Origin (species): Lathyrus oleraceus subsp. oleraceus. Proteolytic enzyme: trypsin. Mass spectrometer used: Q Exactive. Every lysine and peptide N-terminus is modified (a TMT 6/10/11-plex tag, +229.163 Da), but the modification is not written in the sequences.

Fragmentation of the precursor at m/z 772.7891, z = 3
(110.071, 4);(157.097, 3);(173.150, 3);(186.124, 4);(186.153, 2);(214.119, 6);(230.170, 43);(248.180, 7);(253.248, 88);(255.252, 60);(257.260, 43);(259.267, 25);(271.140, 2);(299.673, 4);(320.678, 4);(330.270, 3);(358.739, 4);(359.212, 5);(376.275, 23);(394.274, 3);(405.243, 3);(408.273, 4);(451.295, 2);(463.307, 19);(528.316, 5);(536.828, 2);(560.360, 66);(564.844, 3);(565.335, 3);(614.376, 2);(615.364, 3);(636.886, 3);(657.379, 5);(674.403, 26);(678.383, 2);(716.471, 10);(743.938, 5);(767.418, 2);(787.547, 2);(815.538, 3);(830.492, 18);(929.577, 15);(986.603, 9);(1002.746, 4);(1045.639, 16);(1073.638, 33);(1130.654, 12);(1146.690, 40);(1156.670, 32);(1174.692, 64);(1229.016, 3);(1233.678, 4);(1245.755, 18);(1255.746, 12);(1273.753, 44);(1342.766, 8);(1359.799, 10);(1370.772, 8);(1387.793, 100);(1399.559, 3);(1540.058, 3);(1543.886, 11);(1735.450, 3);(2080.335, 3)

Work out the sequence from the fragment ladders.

The precursor has m/z 772.7891 and charge 3+, which gives a neutral mass of 2315.345 Da.

From the C-terminus, the y series, with water plus one proton (19.018) as its origin:
y1 376.275: +357.257 = K(+229.16)
y2 463.307: +87.032 = S
y3 560.360: +97.053 = P
y4 674.403: +114.043 = N
y ion 830.492: +156.089 = a gap that could be R, or G + V
Beyond the last y ion, up to the whole peptide (MH+): 1485.86 = a stretch that the mass alone does not identify

Here is the b series, read from the N-terminus and starting from a proton (1.007):
b1 359.212: +358.205 = E with the terminal +229.16
b2 716.471: +357.259 = K(+229.16)
b3 815.538: +99.067 = V
b4 929.577: +114.039 = N
b5 986.603: +57.026 = G
b6 1073.638: +87.035 = S
b7 1174.692: +101.054 = T
b8 1273.753: +99.061 = V
b9 1387.793: +114.040 = N
b ion 1543.886: +156.093 = a gap that could be R, or G + V

Between the cleavages of b 1387.793 and y 830.492, by the precursor mass: 99.08 = V
Between the cleavages of b 1543.886 and y 830.492, by the precursor mass: 57.02 = G
Between the cleavages of b 1543.886 and y 674.403, by the precursor mass: 99.07 = V

The peptide that matches is EKVNGSTVNVGVNPSK, with a calculated mass of 2315.342 Da.

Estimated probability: 99%
Identified fragments: 157.10 = int VG, 186.12 = int VN-CO, 214.12 = int VN, 230.17 = cleaved tag, 271.14 = int VNG, 358.74 = b2++, 359.21 = b1, 376.28 = y1, 408.27 = b3++, 463.31 = y2, 528.32 = b6-H2O++, 560.36 = y3, 657.38 = y4-NH3, 674.40 = y4, 716.47 = b2, 743.94 = b10++, 787.55 = a3, 815.54 = b3, 830.49 = y6, 929.58 = b4, 986.60 = b5, 1045.64 = a6, 1073.64 = b6, 1146.69 = a7, 1156.67 = b7-H2O, 1174.69 = b7, 1245.76 = a8, 1255.75 = b8-H2O, 1273.75 = b8, 1359.80 = a9, 1370.77 = b9-NH3, 1387.79 = b9, 1543.89 = b11